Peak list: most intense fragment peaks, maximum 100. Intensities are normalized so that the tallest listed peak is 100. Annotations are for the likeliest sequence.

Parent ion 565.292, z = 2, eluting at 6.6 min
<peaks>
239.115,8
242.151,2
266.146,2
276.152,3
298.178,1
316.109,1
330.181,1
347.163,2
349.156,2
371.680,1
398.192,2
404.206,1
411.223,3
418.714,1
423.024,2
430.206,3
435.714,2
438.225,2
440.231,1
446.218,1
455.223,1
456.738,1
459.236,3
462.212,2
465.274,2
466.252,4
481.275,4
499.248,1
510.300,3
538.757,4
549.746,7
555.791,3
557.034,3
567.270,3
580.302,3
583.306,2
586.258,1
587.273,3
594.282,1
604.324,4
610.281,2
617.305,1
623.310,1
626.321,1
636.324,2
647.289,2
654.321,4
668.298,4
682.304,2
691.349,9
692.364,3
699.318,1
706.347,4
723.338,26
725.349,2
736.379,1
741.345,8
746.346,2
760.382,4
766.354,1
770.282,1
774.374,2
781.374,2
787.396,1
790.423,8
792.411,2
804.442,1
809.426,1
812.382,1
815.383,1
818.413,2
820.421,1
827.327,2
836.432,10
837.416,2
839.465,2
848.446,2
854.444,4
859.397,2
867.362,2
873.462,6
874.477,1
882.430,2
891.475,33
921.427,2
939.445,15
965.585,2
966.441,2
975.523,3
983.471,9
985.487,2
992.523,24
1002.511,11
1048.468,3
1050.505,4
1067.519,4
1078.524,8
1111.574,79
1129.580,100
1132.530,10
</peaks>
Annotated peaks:
ion	m/z
y2 +EK	276.152
y5 +QSL	604.324
y6 +S	691.349
y7 +V	790.423
y8 +T	891.475
y9 +T	992.523
b2 +HT	239.115
b6	654.321
b7 +S	741.345
b8 +L	854.444
b9 +E	983.471
y4-NH3	459.236
y8-H2O	873.462
b7-H2O	723.338
b8-H2O	836.432
b8-NH3	837.416
b8-H2O++	418.714
b9-NH3	966.441
a6	626.321
precursor	1129.580
Peptide: HTTVSQSLEK
Reliability: very strong
Mods: none
Share of listed intensity explained: 48%
Bond coverage: 9 of 9
Peptide ends: one end was not made by the enzyme
Stretches of unproven order: none

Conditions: The protease here was trypsin. Measurements were performed with timsTOF Pro as the instrument.